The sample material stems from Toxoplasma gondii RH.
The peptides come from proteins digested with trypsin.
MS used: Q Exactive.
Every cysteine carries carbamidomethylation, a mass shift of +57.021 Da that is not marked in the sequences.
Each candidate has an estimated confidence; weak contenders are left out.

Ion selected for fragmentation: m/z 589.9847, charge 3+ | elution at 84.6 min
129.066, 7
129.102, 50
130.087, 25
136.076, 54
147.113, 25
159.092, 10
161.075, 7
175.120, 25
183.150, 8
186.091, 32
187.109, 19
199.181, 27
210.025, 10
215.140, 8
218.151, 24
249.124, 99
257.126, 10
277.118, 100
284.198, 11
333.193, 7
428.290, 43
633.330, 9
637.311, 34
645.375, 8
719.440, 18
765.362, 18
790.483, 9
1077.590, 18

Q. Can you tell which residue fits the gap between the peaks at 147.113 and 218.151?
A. With a residue mass of 71.037, alanine (A) matches the gap of 71.038.

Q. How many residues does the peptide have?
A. 16 residues long.

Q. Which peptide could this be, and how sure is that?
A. FEILGMTDAAKYPLAK, firm

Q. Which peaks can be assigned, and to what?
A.
y1 147.113
y2 218.151
y4 428.290
y6 719.440
y7 790.483
y10 1077.590
y12(2+) 633.330
b2 277.118
y1-H2O 129.102
y1-NH3 130.087
a2 249.124
int(ILG) 284.198
Y immonium 136.076

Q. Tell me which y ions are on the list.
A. y1, y2, y4, y6, y7, y10 and y12.

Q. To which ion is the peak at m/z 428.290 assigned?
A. For m/z 428.290, the assignment is y4: the last 4 residues (PLAK), charge 1+.